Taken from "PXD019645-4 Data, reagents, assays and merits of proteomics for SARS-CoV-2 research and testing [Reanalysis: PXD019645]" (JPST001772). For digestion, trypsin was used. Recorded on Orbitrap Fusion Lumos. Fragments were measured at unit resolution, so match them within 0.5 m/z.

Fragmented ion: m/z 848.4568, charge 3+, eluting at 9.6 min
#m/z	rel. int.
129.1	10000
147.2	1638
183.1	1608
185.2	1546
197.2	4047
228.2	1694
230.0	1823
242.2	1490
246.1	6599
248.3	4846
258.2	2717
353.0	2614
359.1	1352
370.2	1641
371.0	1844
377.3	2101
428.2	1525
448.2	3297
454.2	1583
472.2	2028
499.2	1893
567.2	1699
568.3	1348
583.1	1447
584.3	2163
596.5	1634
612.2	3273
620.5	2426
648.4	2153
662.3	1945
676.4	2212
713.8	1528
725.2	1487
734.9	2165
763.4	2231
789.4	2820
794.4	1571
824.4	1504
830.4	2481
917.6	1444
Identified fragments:
- y(1) +K, 147.2
- y(2) +T, 248.3
- y(3) +E, 377.3
- y(4) +A, 448.2
- y(6) +DL, 676.4
- y(7) +L, 789.4
- y(8) +Q, 917.6
- b(2) +KI, 242.2
- b(3) +Q, 370.2
- b(4) +E, 499.2
- b(5) +L, 612.2
- b(6)^2 +Q, 371.0
- b(13)^2, 763.4
- y(1)-18, 129.1
- y(3)-18, 359.1
Assignment: KIQELQNEKETLATQLDLAETK
Posterior probability: 99%
Modifications: none
Calculated monoisotopic mass: 2542.3490 Da
Precursor mass error: -0.2 ppm
Share of listed intensity explained: 44%
Cleavages seen: 13 of 21
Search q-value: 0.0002
Precursor neutral mass: 2542.349 Da